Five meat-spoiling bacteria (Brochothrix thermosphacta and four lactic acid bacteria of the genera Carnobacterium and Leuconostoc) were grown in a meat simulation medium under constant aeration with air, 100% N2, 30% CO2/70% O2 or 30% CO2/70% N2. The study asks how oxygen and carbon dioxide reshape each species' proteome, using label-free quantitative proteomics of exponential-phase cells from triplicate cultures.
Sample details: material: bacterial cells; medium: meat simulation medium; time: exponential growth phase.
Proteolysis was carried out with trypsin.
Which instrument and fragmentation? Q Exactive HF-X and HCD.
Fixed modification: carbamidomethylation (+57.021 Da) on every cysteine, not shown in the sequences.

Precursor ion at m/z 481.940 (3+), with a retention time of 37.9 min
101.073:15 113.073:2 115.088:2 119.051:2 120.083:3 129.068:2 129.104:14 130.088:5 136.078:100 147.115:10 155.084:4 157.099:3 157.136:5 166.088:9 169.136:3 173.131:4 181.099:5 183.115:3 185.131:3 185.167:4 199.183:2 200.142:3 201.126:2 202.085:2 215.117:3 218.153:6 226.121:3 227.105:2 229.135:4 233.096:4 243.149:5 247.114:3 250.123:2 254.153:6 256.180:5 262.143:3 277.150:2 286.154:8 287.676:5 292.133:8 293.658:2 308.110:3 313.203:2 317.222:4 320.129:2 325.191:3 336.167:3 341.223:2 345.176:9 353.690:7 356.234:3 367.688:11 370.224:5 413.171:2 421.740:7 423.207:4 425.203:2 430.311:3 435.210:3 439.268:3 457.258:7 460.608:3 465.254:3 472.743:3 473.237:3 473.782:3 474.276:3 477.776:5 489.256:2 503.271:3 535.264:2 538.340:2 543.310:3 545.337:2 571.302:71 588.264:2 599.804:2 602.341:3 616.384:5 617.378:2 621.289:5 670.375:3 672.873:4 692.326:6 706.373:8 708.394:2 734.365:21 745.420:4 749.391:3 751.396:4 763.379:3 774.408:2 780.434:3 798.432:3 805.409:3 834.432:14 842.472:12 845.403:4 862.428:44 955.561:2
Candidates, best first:
1. VM(ox)NKLPEADIVAK | fairly high
Modifications: oxidation on M2; Matched intensity: 15%; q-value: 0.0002; Protein: Metalloregulator ArsR/SmtB family transcription factor (RAK27_07740, A0AAW9K5N7); Position in protein: 16-28; Stretches of unproven order: N3-K4, E7-A8
Fragment matches: y1-H2O+ (129.104) | y8+ (842.472) | y1+ (147.115) | y8++ (421.740) | y2+ (218.153) | y1-NH3+ (130.088) | y7+ (745.420) | y12++ (672.873) | y3+ (317.222) | b2-CH4SO+ (183.115) | y4+ (430.311) | y2-H2O+ (200.142) | b5+ (602.341) | b2+ (247.114) | precursor-CH4SO+++ (460.608) | b4+ (489.256) | y2-NH3+ (201.126) | y5+ (545.337) | b5-CH4SO+ (538.340) | y9+ (955.561)
Likely also present: ASIAWGCAK/2 at m/z 482.25, with y4+ (435.210) | y5+ (621.289) | y6+ (692.326) | y7+ (805.409)